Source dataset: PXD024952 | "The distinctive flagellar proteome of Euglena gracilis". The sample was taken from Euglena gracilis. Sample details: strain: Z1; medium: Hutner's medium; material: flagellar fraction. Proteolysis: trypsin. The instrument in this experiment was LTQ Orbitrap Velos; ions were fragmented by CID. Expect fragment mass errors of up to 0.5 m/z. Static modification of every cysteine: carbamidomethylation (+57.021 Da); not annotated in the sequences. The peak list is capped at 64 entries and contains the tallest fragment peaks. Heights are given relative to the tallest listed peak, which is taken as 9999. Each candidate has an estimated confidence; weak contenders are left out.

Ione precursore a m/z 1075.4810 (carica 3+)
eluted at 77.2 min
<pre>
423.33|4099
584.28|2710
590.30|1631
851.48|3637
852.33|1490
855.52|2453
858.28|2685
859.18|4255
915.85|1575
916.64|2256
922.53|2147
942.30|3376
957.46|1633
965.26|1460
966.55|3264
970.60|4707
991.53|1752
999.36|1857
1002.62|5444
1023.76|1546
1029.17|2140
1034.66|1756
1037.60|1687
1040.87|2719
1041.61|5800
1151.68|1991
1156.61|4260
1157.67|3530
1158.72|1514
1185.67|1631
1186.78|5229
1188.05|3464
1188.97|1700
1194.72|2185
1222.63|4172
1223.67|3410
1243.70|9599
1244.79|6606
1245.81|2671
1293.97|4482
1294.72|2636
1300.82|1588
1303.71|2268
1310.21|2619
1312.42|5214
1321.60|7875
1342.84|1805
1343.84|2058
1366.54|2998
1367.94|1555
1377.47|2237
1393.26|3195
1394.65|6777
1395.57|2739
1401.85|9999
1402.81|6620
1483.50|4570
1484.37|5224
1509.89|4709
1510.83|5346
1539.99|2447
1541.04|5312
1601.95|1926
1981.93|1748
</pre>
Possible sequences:
* FFCEPGLADNAATDPFEVSDADTM(ox)LAYLK | 0.90
PTMs: oxidation on M24
Chemical formula: C143H210N32O49S2
Intensity explained: 56%
Ion assignments: y3 (423.33) | b4 (584.28) | b7 (851.48) | b7+i (852.33) | y7 (855.52) | y15(2+) (858.28) | y16(2+) (915.85) | b8 (922.53) | b17(2+) (942.30) | y17(2+) (966.55) | y8 (970.60) | b18(2+) (991.53) | b9 or y19(2+) (1037.60) | y9 (1041.61) | b10 (1151.68) | y10 (1156.61) | y10+i (1157.67) | b22(2+) (1185.67) | a11 (1194.72) | b11 (1222.63) | b11+i (1223.67) | y11 (1243.70) | y11+i (1244.79) | b24-18(2+) (1300.82) | y25(2+) (1321.60) | y12 (1342.84) | b25(2+) (1366.54) | b13 (1394.65) | b13+i (1395.57) | b26(2+) (1401.85) | b27(2+) (1483.50) | b28(2+) (1539.99) | b18 (1981.93)